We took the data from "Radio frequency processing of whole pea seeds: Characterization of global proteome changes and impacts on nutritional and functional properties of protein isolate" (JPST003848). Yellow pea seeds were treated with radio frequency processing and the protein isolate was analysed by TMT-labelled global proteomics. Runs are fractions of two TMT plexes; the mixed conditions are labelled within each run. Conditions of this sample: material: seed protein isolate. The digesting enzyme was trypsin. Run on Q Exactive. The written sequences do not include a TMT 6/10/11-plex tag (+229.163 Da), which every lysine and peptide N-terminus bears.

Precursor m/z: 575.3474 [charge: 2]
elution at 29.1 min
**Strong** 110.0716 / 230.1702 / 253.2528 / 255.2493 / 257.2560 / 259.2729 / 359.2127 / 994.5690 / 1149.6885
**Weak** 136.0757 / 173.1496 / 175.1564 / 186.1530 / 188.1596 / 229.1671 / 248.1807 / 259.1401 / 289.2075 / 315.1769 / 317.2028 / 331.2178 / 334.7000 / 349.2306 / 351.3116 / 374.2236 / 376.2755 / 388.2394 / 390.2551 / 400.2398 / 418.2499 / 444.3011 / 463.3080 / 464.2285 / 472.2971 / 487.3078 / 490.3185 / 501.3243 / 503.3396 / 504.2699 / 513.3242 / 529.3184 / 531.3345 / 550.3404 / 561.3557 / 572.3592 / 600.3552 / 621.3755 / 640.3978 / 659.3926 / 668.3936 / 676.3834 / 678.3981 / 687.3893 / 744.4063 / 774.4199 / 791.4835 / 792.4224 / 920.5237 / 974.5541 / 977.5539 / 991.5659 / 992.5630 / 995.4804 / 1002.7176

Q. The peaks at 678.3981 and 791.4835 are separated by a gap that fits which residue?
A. The gap equals 113.0854 and corresponds to leucine or isoleucine (L/I), which has a residue mass of 113.0841.

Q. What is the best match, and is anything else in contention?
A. EIGASSK
Estimated probability: 0.98

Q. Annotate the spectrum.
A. y1 (376.2755) | y2 (463.3080) | y3 (550.3404) | y4 (621.3755) | y5 (678.3981) | y6 (791.4835) | b1 (359.2127) | b2 (472.2971) | b3 (529.3184) | b4 (600.3552) | b5 (687.3893) | b6 (774.4199) | a1 (331.2178) | a2 (444.3011) | a3 (501.3243) | a4 (572.3592) | a5 (659.3926) | prec (1149.6885) | whole tag (230.1702)

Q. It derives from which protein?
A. HIR complex subunit (KIW84_043895, A0A9D4XEV0, Pisum sativum), residues 341 to 347 (other genes whose proteins hold it: 3).